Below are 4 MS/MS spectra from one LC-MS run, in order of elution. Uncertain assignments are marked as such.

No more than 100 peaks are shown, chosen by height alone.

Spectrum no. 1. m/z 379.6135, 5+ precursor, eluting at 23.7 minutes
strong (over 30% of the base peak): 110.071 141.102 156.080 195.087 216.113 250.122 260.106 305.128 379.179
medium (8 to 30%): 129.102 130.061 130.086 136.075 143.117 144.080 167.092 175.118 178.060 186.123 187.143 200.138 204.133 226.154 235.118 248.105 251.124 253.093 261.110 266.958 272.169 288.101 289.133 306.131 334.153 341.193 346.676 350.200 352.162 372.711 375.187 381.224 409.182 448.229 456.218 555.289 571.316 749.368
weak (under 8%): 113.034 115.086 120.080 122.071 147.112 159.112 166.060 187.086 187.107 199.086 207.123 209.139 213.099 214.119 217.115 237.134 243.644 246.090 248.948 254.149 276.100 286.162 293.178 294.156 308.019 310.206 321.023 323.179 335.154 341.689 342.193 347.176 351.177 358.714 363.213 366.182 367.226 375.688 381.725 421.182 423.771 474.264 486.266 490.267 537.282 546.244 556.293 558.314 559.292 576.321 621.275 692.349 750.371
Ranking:
1) KKPH[+57.0215]VNIGTIGHVDHGK, 35%
2) [+57.0215]-KKPHVNIGTIGHVDHGK, 30%
The fragments leave the site open.
Peaks accounted for for the first candidate:
immonium H: 110.071
y3: 341.193
b2++: 129.102
b6++: 381.224
y5: 555.289
y7++: 375.187
y2: 204.133
y2-H2O: 186.123
b6-NH3++: 372.711
y7: 749.368
internal-GHVD: 409.182
internal-HVD: 352.162
y6++: 346.676
y4: 456.218
y1-NH3: 130.086
y1: 147.112
y7++ 13C: 375.688
precursor++++: 474.264
y5-H2O: 537.282
internal-GHV: 294.156
y6++ 13C: 347.176
y2-NH3: 187.107
y5 13C: 556.293
y7 13C: 750.371
y7-H2O++: 366.182
y3 13C: 342.193
b6++ 13C: 381.725
y6: 692.349

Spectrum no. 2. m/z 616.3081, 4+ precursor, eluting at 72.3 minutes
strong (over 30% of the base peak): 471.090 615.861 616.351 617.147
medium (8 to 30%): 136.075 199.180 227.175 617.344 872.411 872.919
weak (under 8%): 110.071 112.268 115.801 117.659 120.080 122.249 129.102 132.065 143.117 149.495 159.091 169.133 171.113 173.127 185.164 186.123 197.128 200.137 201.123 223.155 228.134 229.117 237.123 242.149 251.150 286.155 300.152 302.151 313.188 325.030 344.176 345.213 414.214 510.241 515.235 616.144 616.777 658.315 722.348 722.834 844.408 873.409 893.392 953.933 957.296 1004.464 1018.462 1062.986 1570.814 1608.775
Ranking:
1) IIIDTYGGWGAH[+57.0215]GGGAFSGKDPTK, 30%
Peaks accounted for:
a2: 199.180
y18++ 13C: 872.919
immonium Y: 136.075
y18++: 872.411
b2: 227.175
y3: 345.213
y1-H2O: 129.102
immonium F: 120.080
y13++: 658.315
y20++: 1004.464
immonium H: 110.071
immonium W: 159.091
y15++: 722.348
y5-NH3++: 286.155
y19++: 953.933

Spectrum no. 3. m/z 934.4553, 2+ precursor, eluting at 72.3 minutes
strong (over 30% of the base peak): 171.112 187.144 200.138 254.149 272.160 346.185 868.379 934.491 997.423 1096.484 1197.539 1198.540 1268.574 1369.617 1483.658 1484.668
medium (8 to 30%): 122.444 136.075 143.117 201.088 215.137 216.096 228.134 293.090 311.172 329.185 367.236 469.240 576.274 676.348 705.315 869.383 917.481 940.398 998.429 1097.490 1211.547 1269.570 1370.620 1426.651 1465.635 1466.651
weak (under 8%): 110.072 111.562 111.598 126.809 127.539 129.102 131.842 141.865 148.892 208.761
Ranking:
1) GITINTATVEYETE[+57.0215]NR, 45%
Peaks accounted for:
y9: 1197.539
y12: 1483.658
y7: 997.423
y6: 868.379
y10: 1268.574
b3-H2O: 254.149
b3: 272.160
y8: 1096.484
y11: 1369.617
y12 13C: 1484.668
y9 13C: 1198.540
internal-IT-CO: 187.144
b2: 171.112
internal-IN-CO: 200.138
y10 13C: 1269.570
a2: 143.117
y12-NH3: 1466.651
y4: 576.274
internal-IN: 228.134
y11 13C: 1370.620
y5: 705.315
internal-NT: 216.096
immonium Y: 136.075
y8 13C: 1097.490
y7 13C: 998.429
internal-IT: 215.137
y6 13C: 869.383
b4-H2O: 367.236

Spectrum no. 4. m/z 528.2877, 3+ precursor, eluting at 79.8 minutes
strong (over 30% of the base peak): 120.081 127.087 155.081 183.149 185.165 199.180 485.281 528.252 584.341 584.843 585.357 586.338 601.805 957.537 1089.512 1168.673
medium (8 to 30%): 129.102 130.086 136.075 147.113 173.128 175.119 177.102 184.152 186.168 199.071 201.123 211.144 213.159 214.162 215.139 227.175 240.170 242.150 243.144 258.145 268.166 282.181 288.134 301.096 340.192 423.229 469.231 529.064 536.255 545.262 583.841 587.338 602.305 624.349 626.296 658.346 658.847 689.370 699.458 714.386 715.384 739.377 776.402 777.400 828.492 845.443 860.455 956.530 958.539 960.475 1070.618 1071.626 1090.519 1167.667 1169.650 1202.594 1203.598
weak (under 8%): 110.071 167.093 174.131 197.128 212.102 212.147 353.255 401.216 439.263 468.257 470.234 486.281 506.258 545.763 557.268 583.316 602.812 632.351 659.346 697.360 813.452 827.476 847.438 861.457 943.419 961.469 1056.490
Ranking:
1) GPILLEDYH[+57.0215]LVEK, 75%
Peaks accounted for:
b2: 155.081
a2: 127.087
y8: 1089.512
y9++: 601.805
y10++: 658.346
y9++ 13C: 602.305
y7: 960.475
y8 13C: 1090.519
y9: 1202.594
y1: 147.113
b3: 268.166
y1-H2O: 129.102
y9 13C: 1203.598
y10++ 13C: 658.847
a3: 240.170
y1-NH3: 130.086
y6++: 423.229
y6: 845.443
y8-H2O++: 536.255
immonium Y: 136.075
y2-H2O: 258.145
y8++: 545.262
y10++ 13C2: 659.346
immonium H: 110.071
y8++ 13C: 545.763

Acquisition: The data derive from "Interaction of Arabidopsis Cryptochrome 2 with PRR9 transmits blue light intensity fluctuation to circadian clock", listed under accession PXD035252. Sampled organism(s): Arabidopsis thaliana. The sample: genotype: PRR9:PRR9-GFP transgenic; material: seedlings; treatment: blue light 40 µmol m-2 s-1; time: 5 h blue light from ZT0 (ZT5); medium: MS medium with 3% sucrose; extract: GFP-Trap immunoprecipitation of PRR9-GFP, on-bead trypsin digest. Proteins were cut into peptides with trypsin. Data were collected with HCD fragmentation on Orbitrap Fusion Lumos.